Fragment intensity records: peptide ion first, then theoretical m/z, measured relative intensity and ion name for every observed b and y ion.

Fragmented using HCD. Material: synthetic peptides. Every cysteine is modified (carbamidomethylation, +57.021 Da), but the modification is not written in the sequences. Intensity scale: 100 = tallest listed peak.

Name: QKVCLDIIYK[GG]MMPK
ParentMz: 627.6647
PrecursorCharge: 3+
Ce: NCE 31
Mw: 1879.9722
peaks:
  147.113: 13  # y1
  244.166: 53  # y2
  372.689: 9  # b6(2+)
  375.206: 18  # y3
  429.231: 8  # b7(2+)
  456.228: 23  # y6(2+)
  506.247: 18  # y4
  512.770: 11  # y7(2+)
  569.312: 4  # y8(2+)
  744.371: 26  # b6
  748.384: 35  # y5
  857.455: 27  # b7
  911.448: 100  # y6
  970.539: 10  # b8
  1024.532: 30  # y7
  1133.602: 5  # b9
  1137.616: 10  # y8

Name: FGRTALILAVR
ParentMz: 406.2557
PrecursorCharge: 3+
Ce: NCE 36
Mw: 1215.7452
peaks:
  175.119: 48  # y1
  274.187: 15  # y2
  345.224: 70  # y3
  361.198: 10  # b3
  458.309: 100  # y4
  462.246: 8  # b4
  533.283: 41  # b5
  535.346: 4  # y10(2+)
  571.393: 22  # y5
  646.367: 73  # b6
  684.477: 1  # y6
  759.451: 13  # b7

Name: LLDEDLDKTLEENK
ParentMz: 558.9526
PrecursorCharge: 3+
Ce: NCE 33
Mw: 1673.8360
peaks:
  147.113: 15  # y1
  227.175: 23  # b2
  261.156: 24  # y2
  342.202: 4  # b3
  390.198: 8  # y3
  431.237: 2  # y7(2+)
  488.751: 2  # y8(2+)
  519.241: 9  # y4
  545.293: 7  # y9(2+)
  586.272: 2  # b5
  602.806: 16  # y10(2+)
  632.325: 8  # y5
  667.328: 18  # y11(2+)
  699.356: 1  # b6
  724.841: 100  # y12(2+)
  733.373: 16  # y6
  781.383: 46  # y13(2+)
  861.468: 11  # y7
  976.495: 13  # y8
  1043.526: 1  # b9
  1089.579: 4  # y9
  1204.606: 4  # y10

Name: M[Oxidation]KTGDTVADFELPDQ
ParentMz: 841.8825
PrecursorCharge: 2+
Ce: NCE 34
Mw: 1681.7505
peaks:
  147.076: 31  # y1
  262.103: 37  # y2
  276.138: 6  # b2
  359.156: 100  # y3
  377.185: 2  # b3
  468.211: 4  # b9(2+)
  472.240: 10  # y4
  549.234: 4  # b5
  650.281: 2  # b6
  749.350: 5  # b7
  820.387: 3  # b8
  935.414: 8  # b9
  1082.482: 2  # b10
  1211.525: 6  # b11
  1324.609: 5  # b12

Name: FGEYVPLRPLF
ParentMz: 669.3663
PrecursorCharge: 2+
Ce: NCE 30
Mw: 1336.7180
peaks:
  205.097: 11  # b2
  334.140: 23  # b3
  371.734: 3  # y6(2+)
  376.223: 2  # y3
  497.203: 13  # b4
  532.324: 2  # y4
  596.271: 3  # b5
  645.408: 2  # y5
  742.461: 100  # y6
  841.529: 16  # y7
  962.509: 2  # b8
  1004.593: 11  # y8
  1133.635: 2  # y9
  1190.657: 3  # y10

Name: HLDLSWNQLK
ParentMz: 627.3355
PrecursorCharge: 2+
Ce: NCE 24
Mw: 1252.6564
peaks:
  147.113: 10  # y1
  251.150: 80  # b2
  260.197: 9  # y2
  366.177: 16  # b3
  376.690: 2  # b6(2+)
  388.255: 3  # y3
  433.711: 6  # b7(2+)
  479.261: 12  # b4
  497.741: 8  # b8(2+)
  502.298: 6  # y4
  554.283: 4  # b9(2+)
  558.806: 1  # y9(2+)
  566.293: 8  # b5
  688.378: 8  # y5
  752.373: 5  # b6
  775.410: 18  # y6
  866.416: 6  # b7
  888.494: 17  # y7
  994.474: 15  # b8
  1003.521: 100  # y8
  1107.558: 12  # b9
  1116.605: 34  # y9

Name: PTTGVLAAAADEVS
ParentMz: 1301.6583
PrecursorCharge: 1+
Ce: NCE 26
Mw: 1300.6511
peaks:
  357.177: 6  # b4
  456.245: 34  # b5
  569.329: 45  # b6
  640.366: 69  # b7
  662.299: 6  # y7
  711.404: 82  # b8
  733.336: 7  # y8
  782.441: 78  # b9
  846.420: 10  # y9
  853.478: 49  # b10
  968.505: 59  # b11
  1097.547: 83  # b12
  1196.616: 100  # b13